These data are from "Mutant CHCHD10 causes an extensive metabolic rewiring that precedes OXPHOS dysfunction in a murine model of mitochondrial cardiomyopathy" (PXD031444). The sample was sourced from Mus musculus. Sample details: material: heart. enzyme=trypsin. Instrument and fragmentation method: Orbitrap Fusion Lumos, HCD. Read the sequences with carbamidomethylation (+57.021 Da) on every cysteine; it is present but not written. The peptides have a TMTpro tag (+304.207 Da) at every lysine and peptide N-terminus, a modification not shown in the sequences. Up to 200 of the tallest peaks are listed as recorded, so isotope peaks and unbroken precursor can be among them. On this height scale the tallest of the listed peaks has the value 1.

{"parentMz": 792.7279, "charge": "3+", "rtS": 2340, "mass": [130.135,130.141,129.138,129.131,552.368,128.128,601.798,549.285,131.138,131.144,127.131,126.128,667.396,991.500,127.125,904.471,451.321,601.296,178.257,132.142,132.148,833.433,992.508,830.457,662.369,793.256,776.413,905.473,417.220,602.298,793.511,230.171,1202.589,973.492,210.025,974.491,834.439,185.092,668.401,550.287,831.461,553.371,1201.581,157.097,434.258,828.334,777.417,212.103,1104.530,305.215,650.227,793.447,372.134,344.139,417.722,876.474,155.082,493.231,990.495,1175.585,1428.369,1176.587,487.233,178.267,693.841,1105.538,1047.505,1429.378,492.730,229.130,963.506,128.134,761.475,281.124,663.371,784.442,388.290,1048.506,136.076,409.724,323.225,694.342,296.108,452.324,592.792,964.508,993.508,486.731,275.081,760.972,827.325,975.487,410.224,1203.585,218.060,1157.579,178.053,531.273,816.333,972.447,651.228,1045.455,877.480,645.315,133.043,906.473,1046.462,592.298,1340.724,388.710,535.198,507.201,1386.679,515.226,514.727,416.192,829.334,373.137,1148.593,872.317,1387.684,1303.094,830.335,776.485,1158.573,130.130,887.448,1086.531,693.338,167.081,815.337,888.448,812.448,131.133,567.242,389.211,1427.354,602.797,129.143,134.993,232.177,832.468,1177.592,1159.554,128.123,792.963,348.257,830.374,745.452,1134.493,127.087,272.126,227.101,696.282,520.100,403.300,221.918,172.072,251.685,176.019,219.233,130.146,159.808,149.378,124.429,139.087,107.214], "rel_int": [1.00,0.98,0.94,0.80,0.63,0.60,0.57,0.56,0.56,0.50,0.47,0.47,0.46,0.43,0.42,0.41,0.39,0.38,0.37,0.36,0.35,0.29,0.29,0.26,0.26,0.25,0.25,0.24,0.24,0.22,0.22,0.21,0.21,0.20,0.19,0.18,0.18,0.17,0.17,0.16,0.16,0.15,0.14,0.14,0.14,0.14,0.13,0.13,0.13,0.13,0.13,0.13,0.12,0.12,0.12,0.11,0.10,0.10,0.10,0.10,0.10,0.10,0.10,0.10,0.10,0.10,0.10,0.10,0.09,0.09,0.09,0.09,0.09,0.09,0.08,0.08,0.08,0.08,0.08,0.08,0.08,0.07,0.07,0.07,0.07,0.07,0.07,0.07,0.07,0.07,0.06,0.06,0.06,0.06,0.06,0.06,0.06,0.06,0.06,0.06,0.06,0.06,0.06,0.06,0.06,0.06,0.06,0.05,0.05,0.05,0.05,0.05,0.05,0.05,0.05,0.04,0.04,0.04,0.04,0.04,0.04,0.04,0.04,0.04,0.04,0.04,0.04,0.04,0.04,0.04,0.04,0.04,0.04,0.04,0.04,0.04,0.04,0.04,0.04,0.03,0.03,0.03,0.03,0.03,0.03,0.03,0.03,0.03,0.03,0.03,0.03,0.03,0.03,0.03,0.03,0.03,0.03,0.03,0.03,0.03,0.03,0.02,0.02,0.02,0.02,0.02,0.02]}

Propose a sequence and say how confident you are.
EDLNGASPSPGGCYDTK
Probability correct: 99%

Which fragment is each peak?
y1+ (451.32), y2+ (552.37), y3+ (667.40), y4+ (830.46), y5+ (990.50), y6+ (1047.51), y7+ (1104.53), y8+ (1201.58), y8++ (601.30), y10++ (693.34), b1+ (434.26), b2+ (549.29), b3+ (662.37), b4+ (776.41), b5+ (833.43), b6+ (904.47), b7+ (991.50), b9+ (1175.59), b12+ (1386.68), y4-H2O+ (812.45), y5-NH3++ (487.23), y7-H2O+ (1086.53), b2-H2O+ (531.27), b6-NH3+ (887.45), b7-H2O+ (973.49), b9-H2O+ (1157.58), a6+ (876.47), a7+ (963.51), int(PG-CO) (127.09), int(PG) (155.08), int(SP-CO) (157.10), int(SP-H2O) (167.08), int(NG) (172.07), int(SP) (185.09), int(PGG) (212.10), int(GC) (218.06), int(SPS) (272.13), int(GGC) (275.08), int(PGGC) (372.13), int(PGGCY) (535.20), int(PGGCYD) (650.23), C(cam) immonium (133.04), Y immonium (136.08), whole tag (305.22), tag reporter (126.13), tag reporter (127.13), tag reporter (127.13), tag reporter (128.12), tag reporter (128.13), tag reporter (128.13), tag reporter (129.13), tag reporter (129.14), tag reporter (129.14), tag reporter (130.13), tag reporter (130.14), tag reporter (130.14), tag reporter (130.15), tag reporter (131.13), tag reporter (131.14), tag reporter (131.14), tag reporter (132.14), tag reporter (132.15), int(PGGC) isotope (373.14), y1+ isotope (452.32), b2+ isotope (550.29), y2+ isotope (553.37), int(PGGCYD) isotope (651.23), b3+ isotope (663.37), y3+ isotope (668.40), b4+ isotope (777.42), y4+ isotope (831.46), y4+ 2nd isotope (832.47), b5+ isotope (834.44), a6+ isotope (877.48), b6-NH3+ isotope (888.45), b6+ isotope (905.47), b6+ 2nd isotope (906.47), a7+ isotope (964.51), b7-H2O+ isotope (974.49), b7-H2O+ 2nd isotope (975.49), b7+ isotope (992.51), b7+ 2nd isotope (993.51), y6+ isotope (1048.51), y7+ isotope (1105.54), b9-H2O+ isotope (1158.57), b9+ isotope (1176.59), b9+ 2nd isotope (1177.59), y8+ isotope (1202.59), y8+ 2nd isotope (1203.59), b12+ isotope (1387.68)

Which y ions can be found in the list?
y1, y2, y3, y4, y5, y6, y7, y8 and y10.

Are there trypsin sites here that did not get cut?
None present.

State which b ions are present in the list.
b1, b2, b3, b4, b5, b6, b7, b9 and b12.

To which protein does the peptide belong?
Phospholipase B-like 1 (Plbd1, Q8VCI0), residues 478 to 494.